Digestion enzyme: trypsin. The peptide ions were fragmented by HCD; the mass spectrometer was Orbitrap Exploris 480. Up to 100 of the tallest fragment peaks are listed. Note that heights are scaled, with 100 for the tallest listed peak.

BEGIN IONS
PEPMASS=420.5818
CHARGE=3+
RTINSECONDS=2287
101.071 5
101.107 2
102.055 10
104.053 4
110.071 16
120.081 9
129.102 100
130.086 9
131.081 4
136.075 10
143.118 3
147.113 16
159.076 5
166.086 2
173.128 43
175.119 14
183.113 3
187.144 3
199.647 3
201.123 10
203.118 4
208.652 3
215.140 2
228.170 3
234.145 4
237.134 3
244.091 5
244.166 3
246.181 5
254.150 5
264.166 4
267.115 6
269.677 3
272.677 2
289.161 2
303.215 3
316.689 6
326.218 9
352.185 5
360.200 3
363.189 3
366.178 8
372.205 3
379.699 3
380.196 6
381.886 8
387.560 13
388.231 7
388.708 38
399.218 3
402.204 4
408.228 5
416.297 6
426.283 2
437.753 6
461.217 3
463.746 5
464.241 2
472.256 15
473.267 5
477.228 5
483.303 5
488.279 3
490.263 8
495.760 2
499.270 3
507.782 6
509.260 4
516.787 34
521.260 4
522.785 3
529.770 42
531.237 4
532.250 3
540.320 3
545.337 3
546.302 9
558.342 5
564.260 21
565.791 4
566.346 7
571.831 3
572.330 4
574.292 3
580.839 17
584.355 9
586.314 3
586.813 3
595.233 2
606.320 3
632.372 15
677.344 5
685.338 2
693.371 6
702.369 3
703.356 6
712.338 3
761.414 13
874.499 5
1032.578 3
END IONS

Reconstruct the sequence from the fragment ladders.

Precursor: m/z 420.5818; charge: 3+; neutral mass: 1258.724 Da.

Stepping through the y ions from the C-terminus, beginning from water plus a proton (19.018):
y1 175.119: +156.101 = R
y2 303.215: +128.096 = K
y3 416.297: +113.082 = L/I
y4 545.337: +129.040 = E
y5 632.372: +87.035 = S
y6 761.414: +129.042 = E
y7 874.499: +113.085 = L/I
From the last y ion to the whole peptide (MH+): 385.23 = a gap of unknown composition

Sequence with mass gaps: {385.23}LESELKR. Read L as L or I.

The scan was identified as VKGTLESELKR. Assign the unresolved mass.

385.23: VKGT, 385.233 by calculation
Peptide mass: 1258.725 Da (calculated).

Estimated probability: 0.99
Interpreted peaks:
y9++	516.79
y10++	580.84
y5	632.37
y1	175.12
y10+++	387.56
y6	761.41
imm. E	102.06
y9-H2O++	507.78
y7++	437.75
y5++	316.69
y3	416.30
y7	874.50
y4-H2O++	264.17
y10-H2O++ 13C	572.33
y3++	208.65
y8++	488.28
y10-H2O++	571.83
y2	303.22
y4	545.34
y6-H2O++	372.21
b2	228.17
imm. K	101.11